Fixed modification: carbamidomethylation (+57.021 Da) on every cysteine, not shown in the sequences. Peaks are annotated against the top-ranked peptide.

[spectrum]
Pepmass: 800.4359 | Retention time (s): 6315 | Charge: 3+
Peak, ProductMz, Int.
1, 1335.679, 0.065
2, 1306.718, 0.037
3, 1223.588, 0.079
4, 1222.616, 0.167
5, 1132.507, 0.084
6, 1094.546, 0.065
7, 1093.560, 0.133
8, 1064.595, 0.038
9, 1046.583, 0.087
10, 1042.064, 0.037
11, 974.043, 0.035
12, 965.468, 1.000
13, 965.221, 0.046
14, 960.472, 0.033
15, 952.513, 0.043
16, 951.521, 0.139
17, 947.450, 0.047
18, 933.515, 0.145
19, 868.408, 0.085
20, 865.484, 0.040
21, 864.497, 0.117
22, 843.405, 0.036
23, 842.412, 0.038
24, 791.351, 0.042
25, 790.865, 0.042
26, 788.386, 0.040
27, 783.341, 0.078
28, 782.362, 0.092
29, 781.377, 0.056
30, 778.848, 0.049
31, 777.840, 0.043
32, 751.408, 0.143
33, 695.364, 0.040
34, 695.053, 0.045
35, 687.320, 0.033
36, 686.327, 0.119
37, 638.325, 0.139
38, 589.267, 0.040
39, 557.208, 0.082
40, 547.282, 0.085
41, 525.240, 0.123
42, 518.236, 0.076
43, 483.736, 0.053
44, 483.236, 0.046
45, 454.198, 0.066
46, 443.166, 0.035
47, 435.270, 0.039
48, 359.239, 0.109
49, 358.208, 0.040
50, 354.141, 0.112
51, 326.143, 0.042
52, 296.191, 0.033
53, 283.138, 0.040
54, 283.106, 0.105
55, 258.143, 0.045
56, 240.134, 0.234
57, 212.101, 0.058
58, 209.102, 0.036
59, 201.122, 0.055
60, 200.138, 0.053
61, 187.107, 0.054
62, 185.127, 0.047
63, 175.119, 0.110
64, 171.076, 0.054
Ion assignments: 171.08 -> b2-18, 175.12 -> y1, 185.13 -> internal AL, 201.12 -> internal IS, 209.10 -> internal HA, 240.13 -> internal EK-18, 258.14 -> internal EK, 359.24 -> y3, 435.27 -> internal HALL, 454.20 -> b4, 483.24 -> y9^2+, 483.74 -> y9^2+ iso1, 525.24 -> b5, 547.28 -> y10^2+, 638.33 -> b6, 695.05 -> y19^3+, 751.41 -> b7, 781.38 -> y7, 864.50 -> b8, 868.41 -> y8, 933.52 -> b9-18, 947.45 -> y9-18, 951.52 -> b9, 965.47 -> y9, 1042.06 -> y19^2+, 1046.58 -> b10-18, 1064.60 -> b10, 1093.56 -> y10, 1222.62 -> y11, 1306.72 -> b12, 1335.68 -> y12
Possible identities:
#1 STQHALLISLIEKPSSGYDLAR	very high
Mods: none
Molecular formula: C106H175N29O34
Share of listed intensity explained: 66%
Cleavages seen: 15 of 21
Source protein: Transcriptional regulator, PadR-like family (Rmet_3673, Q1LH31)
Residues: 2-23
Species: Cupriavidus metallidurans
Precursor neutral mass: 2398.286 Da

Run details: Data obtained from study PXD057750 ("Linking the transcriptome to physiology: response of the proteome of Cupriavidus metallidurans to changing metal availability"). Organism(s): Cupriavidus metallidurans CH34. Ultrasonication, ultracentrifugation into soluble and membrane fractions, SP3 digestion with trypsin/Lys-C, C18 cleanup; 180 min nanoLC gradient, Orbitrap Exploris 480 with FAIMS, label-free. Sample conditions: medium: Tris-buffered mineral salt medium with sodium gluconate. The proteins underwent trypsin digestion. For these measurements the instrument was Orbitrap Exploris 480 and fragmentation was done by HCD.